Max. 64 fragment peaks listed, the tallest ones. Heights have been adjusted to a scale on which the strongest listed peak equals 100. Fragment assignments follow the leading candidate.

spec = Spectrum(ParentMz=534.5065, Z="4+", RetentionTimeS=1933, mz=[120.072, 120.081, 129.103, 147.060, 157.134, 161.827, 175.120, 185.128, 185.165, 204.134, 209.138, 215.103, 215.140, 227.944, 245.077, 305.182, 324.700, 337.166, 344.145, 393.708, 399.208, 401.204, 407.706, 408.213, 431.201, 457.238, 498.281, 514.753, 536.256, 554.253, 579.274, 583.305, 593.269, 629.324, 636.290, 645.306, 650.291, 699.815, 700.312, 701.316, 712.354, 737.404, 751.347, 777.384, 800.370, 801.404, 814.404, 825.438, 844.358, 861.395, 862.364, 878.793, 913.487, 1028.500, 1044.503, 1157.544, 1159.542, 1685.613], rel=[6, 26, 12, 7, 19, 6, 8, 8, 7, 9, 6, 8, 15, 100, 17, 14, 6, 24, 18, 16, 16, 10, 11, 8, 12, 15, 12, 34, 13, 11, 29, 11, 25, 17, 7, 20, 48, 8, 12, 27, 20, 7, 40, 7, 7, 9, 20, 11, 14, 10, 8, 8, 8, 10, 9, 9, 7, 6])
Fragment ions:
* 120.081 = imm F
* 129.103 = y1-H2O
* 204.134 = y2
* 215.103 = int. VD
* 245.077 = int. DE
* 305.182 = y3
* 344.145 = int. VDE
* 407.706 = b7 2+
* 431.201 = y9-H2O 2+
* 457.238 = b8 2+
* 514.753 = b9 2+
* 536.256 = y5
* 554.253 = b5
* 579.274 = b10 2+
* 593.269 = y6
* 650.291 = y7
* 701.316 = b6
* 751.347 = y8
* 800.370 = b15 2+
* 814.404 = b7
* 861.395 = y9-H2O
* 862.364 = y9-NH3
* 913.487 = b8
* 1028.500 = b9
* 1157.544 = b10
Match: KHGC(+57.02)AFLVDEVQTGGGC(+71.04)TGK (75%)

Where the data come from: The study's record names Mus musculus and Heterocephalus glaber. Cleavage enzyme: trypsin. The mass spectrometer used was Orbitrap Exploris 480, with HCD as the fragmentation method.